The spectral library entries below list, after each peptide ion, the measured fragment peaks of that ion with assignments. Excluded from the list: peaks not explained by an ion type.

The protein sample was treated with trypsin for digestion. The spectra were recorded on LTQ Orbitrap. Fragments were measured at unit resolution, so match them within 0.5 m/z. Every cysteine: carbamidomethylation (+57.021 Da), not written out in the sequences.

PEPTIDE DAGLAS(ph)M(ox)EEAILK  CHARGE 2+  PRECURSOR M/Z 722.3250
• 244.15 — 24 [b3]
• 260.32 — 46 [y2]
• 329.29 — 12 [a4]
• 357.09 — 31 [b4]
• 373.35 — 21 [y3]
• 428.29 — 14 [b5]
• 444.33 — 16 [y4]
• 495.47 — 20 [y9-H3PO4²⁺]
• 551.91 — 21 [y10-H3PO4²⁺]
• 573.52 — 25 [y5]
• 580.43 — 55 [y11-H3PO4²⁺]
• 600.74 — 27 [y10²⁺]
• 629.33 — 100 [y11²⁺]
• 655.97 — 14 [y12-H2O²⁺]
• 702.21 — 23 [y6]
• 713.40 — 19 [prec-H2O²⁺]
• 902.37 — 19 [b9-H3PO4]
• 918.42 — 23 [y8-H3PO4]
• 973.43 — 23 [b10-H3PO4]
• 989.47 — 100 [y9-H3PO4]
• 1016.40 — 65 [y8]
• 1017.59 — 12 [y8 13C]
• 1071.44 — 14 [b10]
• 1086.58 — 80 [b11-H3PO4]
• 1087.52 — 97 [y9]
• 1088.37 — 10 [y9 13C]
• 1166.43 — 13 [b11-H2O]
• 1184.37 — 63 [b11]
• 1185.31 — 11 [b11 13C]
• 1199.66 — 20 [b12-H3PO4]
• 1297.63 — 27 [b12]
Probability correct: 0.99

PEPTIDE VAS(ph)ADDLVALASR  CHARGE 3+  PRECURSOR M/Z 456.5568
• 223.81 — 11 [y4²⁺]
• 259.33 — 13 [y5²⁺]
• 262.20 — 18 [y2]
• 308.92 — 8 [y6²⁺]
• 333.24 — 58 [y3]
• 446.38 — 82 [y4]
• 461.92 — 24 [b9²⁺]
• 517.44 — 66 [y5]
• 518.31 — 100 [b10²⁺]
• 553.81 — 69 [b11²⁺]
• 597.19 — 20 [b12²⁺]
• 639.05 — 14 [b6]
• 654.46 — 26 [b7-H3PO4]
• 752.44 — 44 [b7]
• 922.31 — 37 [b9]
• 923.44 — 6 [b9 13C]
Probability correct: 0.99

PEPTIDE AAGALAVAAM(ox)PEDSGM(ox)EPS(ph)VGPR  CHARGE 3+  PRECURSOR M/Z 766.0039
• 554.28 — 32 [b7]
• 614.19 — 9 [y11²⁺]
• 625.43 — 22 [b8]
• 692.34 — 17 [y6]
• 696.50 — 14 [b9]
• 800.75 — 35 [y14²⁺]
• 802.95 — 9 [b17²⁺]
• 822.93 — 12 [y16-H3PO4²⁺]
• 836.50 — 30 [y15²⁺]
• 843.46 — 24 [b10]
• 844.40 — 8 [b10 13C]
• 862.95 — 11 [y16-H2O²⁺]
• 872.08 — 100 [y16²⁺]
• 935.28 — 24 [b19²⁺ or b20-H3PO4²⁺]
• 957.37 — 17 [y18²⁺]
Probability correct: 0.98